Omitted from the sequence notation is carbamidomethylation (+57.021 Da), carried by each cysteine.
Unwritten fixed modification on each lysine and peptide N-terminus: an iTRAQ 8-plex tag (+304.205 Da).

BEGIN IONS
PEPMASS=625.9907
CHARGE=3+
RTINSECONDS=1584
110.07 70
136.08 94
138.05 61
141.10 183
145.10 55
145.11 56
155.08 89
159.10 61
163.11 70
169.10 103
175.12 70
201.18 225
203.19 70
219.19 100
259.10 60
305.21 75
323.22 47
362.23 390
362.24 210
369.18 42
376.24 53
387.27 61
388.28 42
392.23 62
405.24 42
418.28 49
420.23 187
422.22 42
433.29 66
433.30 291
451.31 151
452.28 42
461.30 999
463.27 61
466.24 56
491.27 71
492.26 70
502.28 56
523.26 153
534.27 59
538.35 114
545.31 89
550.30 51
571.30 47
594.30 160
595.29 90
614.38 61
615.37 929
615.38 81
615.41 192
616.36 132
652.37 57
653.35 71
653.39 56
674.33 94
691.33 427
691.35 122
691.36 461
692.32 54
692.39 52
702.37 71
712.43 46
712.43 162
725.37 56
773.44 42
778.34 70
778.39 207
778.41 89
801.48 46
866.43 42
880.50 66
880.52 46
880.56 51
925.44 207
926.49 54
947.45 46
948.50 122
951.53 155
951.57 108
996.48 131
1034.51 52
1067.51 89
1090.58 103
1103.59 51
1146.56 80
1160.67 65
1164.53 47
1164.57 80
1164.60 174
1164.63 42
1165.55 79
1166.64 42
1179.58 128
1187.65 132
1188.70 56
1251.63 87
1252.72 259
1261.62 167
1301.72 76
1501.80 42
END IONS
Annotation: 175.12 (y1); 466.24 (y4); 523.26 (y5); 594.30 (y6); 691.35 (y7); 778.39 (y8); 925.44 (y9); 996.48 (y10); 1067.51 (y11); 534.27 (y11++); 1164.57 (y12); 1261.62 (y13); 362.24 (b1); 461.30 (b2); 615.38 (b4); 712.43 (b5); 880.52 (b7); 951.57 (b8); 674.33 (y7-NH3); 1146.56 (y12-H2O); 433.30 (a2); 420.23 (int. PGPPA); 305.21 (cleaved tag)
Candidate: GVPGPPAAFSPAGSFGR
Confidence in the match: secure, 99%
Mods: only the fixed ones
Precursor mass error: -23.6 ppm
Backbone bonds with an ion: 13 of 16
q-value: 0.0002
Measured neutral mass: 1874.950 Da

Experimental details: Derived from Arachis hypogaea. Recorded for this sample: run type: fraction series; material: shell; extract: high-pH reversed-phase peptide fraction; itraq channels: mixed treatment conditions. The proteins had been digested by trypsin. Mass spectrometer used: TripleTOF 5600.